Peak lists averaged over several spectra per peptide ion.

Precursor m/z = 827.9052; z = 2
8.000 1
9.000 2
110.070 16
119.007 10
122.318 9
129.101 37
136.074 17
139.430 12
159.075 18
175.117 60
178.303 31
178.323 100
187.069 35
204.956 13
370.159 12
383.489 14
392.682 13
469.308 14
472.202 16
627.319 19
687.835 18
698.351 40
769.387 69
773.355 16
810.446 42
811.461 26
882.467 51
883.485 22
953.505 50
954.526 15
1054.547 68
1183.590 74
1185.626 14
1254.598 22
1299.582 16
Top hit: GEEGVETALAATVHDR (confidence 99%)
Modified residues: none
Elemental formula: C68H111N21O27
Theoretical neutral mass: 1653.7958 Da
Intensity explained: 54%
Cleavages seen: 9 of 15
Source protein: Histidine biosynthesis bifunctional protein HisIE (hisI, P06989)
Protein positions: 151-166
Species: Escherichia coli
Residues whose order the peaks leave open: G1-E2, E3-V5, T12-D15
Fragment annotation:
110.070,H immonium
159.075,a(2)
175.117,y(1)
187.069,b(2)
472.202,b(5)
627.319,y(5)
698.351,y(6)
769.387,y(7)
882.467,y(8)
883.485,y(8) iso1
953.505,y(9)
1054.547,y(10)
1183.590,y(11)

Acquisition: Taxonomy: Escherichia coli. These are HCD spectra.